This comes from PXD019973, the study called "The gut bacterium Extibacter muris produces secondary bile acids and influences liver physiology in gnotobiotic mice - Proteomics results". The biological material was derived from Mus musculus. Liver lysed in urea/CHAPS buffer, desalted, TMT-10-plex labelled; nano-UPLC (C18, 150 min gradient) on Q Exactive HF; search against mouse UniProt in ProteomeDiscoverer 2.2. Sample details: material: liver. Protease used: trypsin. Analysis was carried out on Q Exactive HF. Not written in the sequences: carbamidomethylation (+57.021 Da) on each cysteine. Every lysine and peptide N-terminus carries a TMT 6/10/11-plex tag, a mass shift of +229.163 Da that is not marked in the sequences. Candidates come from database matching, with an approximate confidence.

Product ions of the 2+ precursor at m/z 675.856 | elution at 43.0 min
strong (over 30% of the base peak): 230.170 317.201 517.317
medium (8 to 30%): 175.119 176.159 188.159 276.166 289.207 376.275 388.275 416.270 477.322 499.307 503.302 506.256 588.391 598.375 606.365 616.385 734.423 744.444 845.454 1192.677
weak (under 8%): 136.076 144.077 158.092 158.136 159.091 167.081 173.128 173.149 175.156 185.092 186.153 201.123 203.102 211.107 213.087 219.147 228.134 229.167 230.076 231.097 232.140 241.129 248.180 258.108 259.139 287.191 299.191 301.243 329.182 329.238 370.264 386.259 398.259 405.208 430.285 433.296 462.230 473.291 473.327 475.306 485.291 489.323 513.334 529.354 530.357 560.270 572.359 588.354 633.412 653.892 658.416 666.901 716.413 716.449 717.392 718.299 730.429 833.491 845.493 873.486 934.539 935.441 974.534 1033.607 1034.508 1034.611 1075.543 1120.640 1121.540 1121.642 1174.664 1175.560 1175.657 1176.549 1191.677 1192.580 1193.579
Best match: SVSLNDTETR
Posterior probability: 0.99
Molecular formula: C52[13C]4H96N15[15N]O22 | Theoretical neutral mass: 1349.6990 Da | Intensity explained: 52% | Backbone bonds with an ion: 9 of 9 | Protein's organism: Mus musculus | Cleavage: one end was not made by the enzyme
Interpreted peaks:
158.092 y1-NH3
175.119 y1
230.170 whole tag
259.139 y2-NH3
276.166 y2
289.207 a1
317.201 b1
388.275 a2
398.259 b2-H2O
405.208 y3
416.270 b2
475.306 a3
485.291 b3-H2O
503.302 b3
506.256 y4
588.391 a4
598.375 b4-H2O
616.385 b4
718.299 y6-NH3
730.429 b5
845.454 b6
935.441 y8
1034.508 y9
1075.543 b8